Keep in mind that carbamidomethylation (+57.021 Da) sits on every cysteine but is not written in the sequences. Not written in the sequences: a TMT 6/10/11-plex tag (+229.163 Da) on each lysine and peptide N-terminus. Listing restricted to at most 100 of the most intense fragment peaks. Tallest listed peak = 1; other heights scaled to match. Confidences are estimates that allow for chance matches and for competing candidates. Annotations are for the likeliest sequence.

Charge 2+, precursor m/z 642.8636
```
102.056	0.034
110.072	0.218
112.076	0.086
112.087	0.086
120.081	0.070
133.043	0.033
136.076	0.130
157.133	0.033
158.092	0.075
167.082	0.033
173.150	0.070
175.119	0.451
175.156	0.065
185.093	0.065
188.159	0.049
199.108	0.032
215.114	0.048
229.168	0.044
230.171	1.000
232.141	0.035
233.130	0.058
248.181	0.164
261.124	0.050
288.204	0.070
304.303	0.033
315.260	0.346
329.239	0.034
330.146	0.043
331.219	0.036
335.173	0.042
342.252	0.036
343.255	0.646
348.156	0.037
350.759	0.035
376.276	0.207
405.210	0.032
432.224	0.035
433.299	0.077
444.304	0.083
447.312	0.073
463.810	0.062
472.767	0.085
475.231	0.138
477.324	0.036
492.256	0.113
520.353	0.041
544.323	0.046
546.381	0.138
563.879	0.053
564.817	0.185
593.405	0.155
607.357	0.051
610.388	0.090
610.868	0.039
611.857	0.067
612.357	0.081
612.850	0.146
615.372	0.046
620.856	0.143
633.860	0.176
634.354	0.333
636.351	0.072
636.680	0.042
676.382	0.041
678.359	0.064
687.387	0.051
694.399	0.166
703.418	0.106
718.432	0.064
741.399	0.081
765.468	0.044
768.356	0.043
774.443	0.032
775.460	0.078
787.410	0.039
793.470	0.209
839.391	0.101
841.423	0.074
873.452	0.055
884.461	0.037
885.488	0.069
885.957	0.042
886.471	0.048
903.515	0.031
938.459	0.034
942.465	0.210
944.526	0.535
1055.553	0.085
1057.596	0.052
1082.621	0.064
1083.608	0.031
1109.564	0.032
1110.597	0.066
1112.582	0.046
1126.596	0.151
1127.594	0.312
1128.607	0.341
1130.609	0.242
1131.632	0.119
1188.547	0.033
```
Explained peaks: 175.12 = y1 +R, 232.14 = y2 +G, 492.26 = y4 +PY, 678.36 = y6 +SV, 841.42 = y7 +Y, 942.47 = y8 +T, 343.26 = b1 +L, 444.30 = b2 +T, 607.36 = b3 +Y, 694.40 = b4 +S, 793.47 = b5 +V, 1110.60 = b8 +PYG, 158.09 = y1-NH3, 215.11 = y2-NH3, 475.23 = y4-NH3, 676.38 = b4-H2O, 775.46 = b5-H2O, 315.26 = a1, 765.47 = a5, 633.86 = prec-H2O²⁺, 634.35 = prec-NH3²⁺, 112.09 = Imm-R-NH3, 136.08 = Imm-Y, 230.17 = intact tag
Proposed sequence: LTYSVPYGR 99%
Elemental formula: C57[13C]4H94N13[15N]O16
Monoisotopic mass: 1283.7077 Da
Intensity explained: 43%
Bond coverage: 7 of 8
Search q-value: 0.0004
Neutral mass: 1283.713 Da

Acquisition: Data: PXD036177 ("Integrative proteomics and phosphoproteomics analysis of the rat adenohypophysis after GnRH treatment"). Species: Rattus norvegicus. Experimental condition: material: adenohypophysis; multiplexed conditions: negative control and GnRH (gonadorelin) treated. Peptides were produced with trypsin as the protease. The fragmentation method was HCD, and the measurements were made on Q Exactive HF.